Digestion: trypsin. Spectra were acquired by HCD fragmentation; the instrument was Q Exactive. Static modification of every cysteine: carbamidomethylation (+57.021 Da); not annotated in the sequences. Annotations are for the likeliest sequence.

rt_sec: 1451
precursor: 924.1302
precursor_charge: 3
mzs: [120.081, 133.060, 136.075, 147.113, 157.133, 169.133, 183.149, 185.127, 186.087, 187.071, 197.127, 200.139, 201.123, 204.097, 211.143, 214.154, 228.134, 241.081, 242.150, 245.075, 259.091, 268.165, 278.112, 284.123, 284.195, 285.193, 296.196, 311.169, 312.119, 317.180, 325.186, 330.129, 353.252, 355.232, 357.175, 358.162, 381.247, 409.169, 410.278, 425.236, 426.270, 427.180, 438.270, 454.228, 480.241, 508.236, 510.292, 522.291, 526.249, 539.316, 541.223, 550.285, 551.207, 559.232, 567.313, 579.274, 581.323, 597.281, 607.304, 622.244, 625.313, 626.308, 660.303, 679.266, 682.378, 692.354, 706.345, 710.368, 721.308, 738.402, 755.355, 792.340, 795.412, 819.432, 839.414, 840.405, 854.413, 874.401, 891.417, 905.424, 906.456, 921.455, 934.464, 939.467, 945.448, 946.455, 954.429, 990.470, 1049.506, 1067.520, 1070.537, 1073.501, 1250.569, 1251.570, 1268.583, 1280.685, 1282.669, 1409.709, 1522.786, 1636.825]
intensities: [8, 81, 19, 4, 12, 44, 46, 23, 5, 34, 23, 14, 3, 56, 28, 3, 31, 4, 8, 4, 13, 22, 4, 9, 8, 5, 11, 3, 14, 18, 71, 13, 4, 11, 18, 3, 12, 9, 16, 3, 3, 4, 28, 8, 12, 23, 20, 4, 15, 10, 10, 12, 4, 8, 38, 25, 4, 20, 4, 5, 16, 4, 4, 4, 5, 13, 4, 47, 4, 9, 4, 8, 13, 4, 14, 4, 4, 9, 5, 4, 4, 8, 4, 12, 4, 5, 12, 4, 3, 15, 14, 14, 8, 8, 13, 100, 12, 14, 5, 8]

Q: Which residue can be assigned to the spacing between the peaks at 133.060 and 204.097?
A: It works out to 71.037, which fits alanine (A) (residue mass 71.037).

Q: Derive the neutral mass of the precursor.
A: 2769.369 Da; that is (m/z − 1.00728) times 3.

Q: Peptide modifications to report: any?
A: No.

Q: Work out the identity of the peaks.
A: y(1)+ +N = 133.060, y(2)+ +A = 204.097, y(3)+ +I = 317.180, y(9)+ = 906.456, b(2)+ +EE = 259.091, b(3)+ +A = 330.129, b(4)+ +P = 427.180, b(5)+ +V = 526.249, b(6)+ +A = 597.281, b(7)+ +I = 710.368, b(8)+ +E = 839.414, b(9)+ +D = 954.429, b(10)+ +L = 1067.520, b(12)+ +SN = 1268.583, y(2)-H2O+ = 186.087, y(2)-NH3+ = 187.071, b(2)-H2O+ = 241.081, b(3)-H2O+ = 312.119, b(4)-H2O+ = 409.169, b(5)-H2O+ = 508.236, b(6)-H2O+ = 579.274, b(7)-H2O+ = 692.354, b(10)-H2O+ = 1049.506, b(12)-H2O+ = 1250.569, b(12)-NH3+ = 1251.570, a(7)+ = 682.378, int AGI = 242.150, int APV = 268.165, int VAI = 284.195, int PVV = 296.196, int NPV = 311.169, int AGII = 355.232, int IED = 358.162, int PVAI = 381.247, int PVAIE = 510.292, int PVAIED = 625.313, Y immonium = 136.075

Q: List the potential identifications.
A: EEAPVAIEDLSNPVVVDSYNAAGIIAN
Confidence: 99%

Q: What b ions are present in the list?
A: b2, b3, b4, b5, b6, b7, b8, b9, b10 and b12.

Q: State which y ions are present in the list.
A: y1, y2, y3 and y9.

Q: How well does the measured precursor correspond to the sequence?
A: The calculated m/z equals 924.1309; accordingly, the error equals -0.8 ppm.